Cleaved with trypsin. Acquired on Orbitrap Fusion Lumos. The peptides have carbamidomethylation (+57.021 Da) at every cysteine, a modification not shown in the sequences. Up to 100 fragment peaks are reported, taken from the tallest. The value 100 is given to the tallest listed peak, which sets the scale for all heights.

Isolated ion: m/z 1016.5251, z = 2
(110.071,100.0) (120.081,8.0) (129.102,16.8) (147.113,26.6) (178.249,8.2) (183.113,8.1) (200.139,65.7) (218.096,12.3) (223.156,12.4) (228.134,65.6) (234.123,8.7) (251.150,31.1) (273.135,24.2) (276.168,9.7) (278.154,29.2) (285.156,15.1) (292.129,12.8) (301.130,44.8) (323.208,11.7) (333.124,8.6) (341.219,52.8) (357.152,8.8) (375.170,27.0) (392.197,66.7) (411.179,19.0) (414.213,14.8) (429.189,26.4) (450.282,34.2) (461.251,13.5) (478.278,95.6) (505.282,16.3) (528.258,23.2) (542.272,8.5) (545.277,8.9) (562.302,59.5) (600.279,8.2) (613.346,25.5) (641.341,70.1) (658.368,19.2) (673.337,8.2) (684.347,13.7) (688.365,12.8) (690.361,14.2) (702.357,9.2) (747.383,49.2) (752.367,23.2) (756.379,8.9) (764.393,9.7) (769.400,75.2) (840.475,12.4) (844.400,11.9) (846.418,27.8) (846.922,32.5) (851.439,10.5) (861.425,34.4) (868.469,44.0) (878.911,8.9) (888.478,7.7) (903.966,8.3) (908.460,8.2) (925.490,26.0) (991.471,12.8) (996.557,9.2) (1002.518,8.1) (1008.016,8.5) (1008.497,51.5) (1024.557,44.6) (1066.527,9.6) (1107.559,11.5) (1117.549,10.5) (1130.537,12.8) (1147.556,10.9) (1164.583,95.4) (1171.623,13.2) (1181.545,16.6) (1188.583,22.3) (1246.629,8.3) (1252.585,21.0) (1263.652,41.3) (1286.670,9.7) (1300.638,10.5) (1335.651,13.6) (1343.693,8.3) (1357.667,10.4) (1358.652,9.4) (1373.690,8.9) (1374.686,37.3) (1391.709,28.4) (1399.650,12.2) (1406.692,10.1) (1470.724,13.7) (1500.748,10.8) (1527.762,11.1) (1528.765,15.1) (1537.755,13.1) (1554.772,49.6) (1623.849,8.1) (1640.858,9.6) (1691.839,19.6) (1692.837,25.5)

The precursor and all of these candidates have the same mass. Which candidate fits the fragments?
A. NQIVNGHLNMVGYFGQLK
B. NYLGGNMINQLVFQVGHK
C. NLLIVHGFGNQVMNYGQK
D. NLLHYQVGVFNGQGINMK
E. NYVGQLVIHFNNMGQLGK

D
Totals of matched b and y ions: 1 for A, 2 for B, 6 for C, 28 for D and 6 for E.

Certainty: 0.99
Fragment ions:
mz,ion
110.071,imm(H)
120.081,imm(F)
129.102,y1-H2O
147.113,y1
200.139,a2
223.156,internal LH-CO
228.134,b2
251.150,internal LH
273.135,internal HY-CO
278.154,y2
285.156,internal QVG
292.129,internal YQ
301.130,internal HY
323.208,b3-H2O
341.219,b3
357.152,internal NGQG
375.170,y3-NH3
392.197,y3
414.213,internal LHY
429.189,internal HYQ
450.282,a4
461.251,b4-NH3
478.278,b4
505.282,y4
528.258,internal HYQV
542.272,internal LHYQ
545.277,y5-NH3
562.302,y5
613.346,a5
641.341,b5
673.337,y6-NH3
690.361,y6
747.383,y7
752.367,b6-NH3
764.393,b14 2+
769.400,b6
840.475,a7
844.400,y8-NH3
846.418,y15 2+
846.922,y15 2+ iso1
851.439,b7-NH3
861.425,y8
868.469,b7
908.460,b8-NH3
925.490,b8
991.471,y9-NH3
996.557,a9
1008.016,p-NH3 2+
1008.497,y9
1024.557,b9
1107.559,y10
1147.556,y11-NH3
1164.583,y11
1171.623,b10
1246.629,y12-NH3
1263.652,y12
1374.686,y13-NH3
1391.709,y13
1527.762,b14
1528.765,b14 iso1
1537.755,y14-NH3
1554.772,y14
1640.858,b15
1691.839,y15
1692.837,y15 iso1